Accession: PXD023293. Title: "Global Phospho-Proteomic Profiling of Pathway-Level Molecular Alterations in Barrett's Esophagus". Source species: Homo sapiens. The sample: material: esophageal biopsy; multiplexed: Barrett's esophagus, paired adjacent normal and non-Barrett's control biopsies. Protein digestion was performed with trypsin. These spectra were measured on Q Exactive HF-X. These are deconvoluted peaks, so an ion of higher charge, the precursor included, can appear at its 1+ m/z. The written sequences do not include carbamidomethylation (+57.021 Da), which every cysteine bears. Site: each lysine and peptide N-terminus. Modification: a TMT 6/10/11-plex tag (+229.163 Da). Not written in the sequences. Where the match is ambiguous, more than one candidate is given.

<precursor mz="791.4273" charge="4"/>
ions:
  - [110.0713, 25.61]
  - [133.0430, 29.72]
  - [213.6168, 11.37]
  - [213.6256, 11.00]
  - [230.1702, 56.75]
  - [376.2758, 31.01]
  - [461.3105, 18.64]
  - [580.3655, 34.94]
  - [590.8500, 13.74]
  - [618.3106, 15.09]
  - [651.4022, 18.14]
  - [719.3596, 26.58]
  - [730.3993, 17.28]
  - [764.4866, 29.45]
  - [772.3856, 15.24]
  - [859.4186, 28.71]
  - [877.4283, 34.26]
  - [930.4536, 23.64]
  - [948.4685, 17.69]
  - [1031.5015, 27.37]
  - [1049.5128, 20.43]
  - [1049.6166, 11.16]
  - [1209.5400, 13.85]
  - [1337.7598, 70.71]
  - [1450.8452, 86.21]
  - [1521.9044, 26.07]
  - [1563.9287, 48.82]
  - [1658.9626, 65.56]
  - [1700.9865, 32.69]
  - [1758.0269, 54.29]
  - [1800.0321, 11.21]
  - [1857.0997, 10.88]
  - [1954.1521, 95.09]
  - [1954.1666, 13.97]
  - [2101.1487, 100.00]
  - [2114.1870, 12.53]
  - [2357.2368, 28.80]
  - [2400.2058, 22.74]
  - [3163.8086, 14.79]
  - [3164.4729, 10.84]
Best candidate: VCETASATCPVVHKDGIDLAGFK, 0.99
Chemical formula: C130[13C]12H231N32[15N]3O41S2; Calculated mass: 3161.6822 Da; Bonds covered: 15 of 22; Source protein: Collagen alpha-1(XIV) chain (COL14A1, Q05707); Protein's organism: Homo sapiens; Cleavage: one end was not made by the enzyme
What each peak is:
376.2758 → y1
580.3655 → y3
651.4022 → y4
764.4866 → y5
1049.6166 → y8
1521.9044 → y10
1658.9626 → y11
1758.0269 → y12
1857.0997 → y13
1954.1521 → y14
2114.1870 → y15
618.3106 → b3
719.3596 → b4
877.4283 → b6
948.4685 → b7
1049.5128 → b8
1209.5400 → b9
772.3856 → b5-H2O
859.4186 → b6-H2O
930.4536 → b7-H2O
1031.5015 → b8-H2O
110.0713 → Imm-H
133.0430 → Imm-C(cam)
230.1702 → tag ion